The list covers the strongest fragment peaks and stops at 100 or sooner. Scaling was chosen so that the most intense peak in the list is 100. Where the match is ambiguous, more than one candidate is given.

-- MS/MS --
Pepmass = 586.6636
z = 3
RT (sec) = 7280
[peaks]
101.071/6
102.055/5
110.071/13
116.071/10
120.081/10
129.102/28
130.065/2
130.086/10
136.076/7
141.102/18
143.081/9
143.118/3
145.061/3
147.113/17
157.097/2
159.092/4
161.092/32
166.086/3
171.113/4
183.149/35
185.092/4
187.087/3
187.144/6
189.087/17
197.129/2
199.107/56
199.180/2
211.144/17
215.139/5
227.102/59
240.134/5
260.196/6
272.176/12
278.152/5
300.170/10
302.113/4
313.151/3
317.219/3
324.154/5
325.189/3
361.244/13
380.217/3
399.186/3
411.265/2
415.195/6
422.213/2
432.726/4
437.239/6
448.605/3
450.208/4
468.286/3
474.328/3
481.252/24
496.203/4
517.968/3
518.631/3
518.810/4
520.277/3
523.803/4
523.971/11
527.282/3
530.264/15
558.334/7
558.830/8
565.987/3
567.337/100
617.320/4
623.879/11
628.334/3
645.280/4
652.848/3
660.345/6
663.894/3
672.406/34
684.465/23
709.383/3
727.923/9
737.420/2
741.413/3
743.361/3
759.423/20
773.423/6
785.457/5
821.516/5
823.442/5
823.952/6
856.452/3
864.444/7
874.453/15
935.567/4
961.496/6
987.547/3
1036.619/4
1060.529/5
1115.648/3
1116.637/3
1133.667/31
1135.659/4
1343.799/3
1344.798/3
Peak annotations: imm E at 102.055 | imm H at 110.071 | y1-H2O at 129.102 | y1-NH3 at 130.086 | y1 at 147.113 | a2 at 161.092 | b2 at 189.087 | y2 at 260.196 | int(PTN) at 313.151 | int(PEP) at 324.154 | y3 at 361.244 | y7^2+ at 411.265 | int(PEPL) at 437.239 | int(PTNH) at 450.208 | y8^2+ at 468.286 | y4 at 474.328 | y9^2+ at 518.810 | y14^3+ at 523.971 | y10-H2O^2+ at 558.334 | y10-H2O^2+ iso1 at 558.830 | y10^2+ at 567.337 | y11^2+ at 623.879 | int(PLPTNH) at 660.345 | y12-NH3^2+ at 663.894 | y12^2+ at 672.406 | y6 at 684.465 | y13-H2O^2+ at 727.923 | y14^2+ at 785.457 | y7 at 821.516 | y8 at 935.567 | y9 at 1036.619 | y10-H2O at 1115.648 | y10-NH3 at 1116.637 | y10 at 1133.667 | y12 at 1343.799 | y12 iso1 at 1344.798
Plausible peptides:
1) TSPEPLPTNHPLLTLK: very strong, 99%
Modifications: none
Formula: C80H132N20O24
Theoretical neutral mass: 1756.9723 Da
Intensity explained: 47%
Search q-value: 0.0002
Termini: one end was not made by the enzyme
Order taken from the database: T1-S2, P3-E4, P11-L12

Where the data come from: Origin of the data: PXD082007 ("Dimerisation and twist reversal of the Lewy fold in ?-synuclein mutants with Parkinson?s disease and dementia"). Source species: Homo sapiens. Conditions of this sample: material: brain; extract: sarkosyl-insoluble fraction; method: label-free LC-MS/MS, Q Exactive Plus. The sample was digested using trypsin. Ions fragmented via HCD.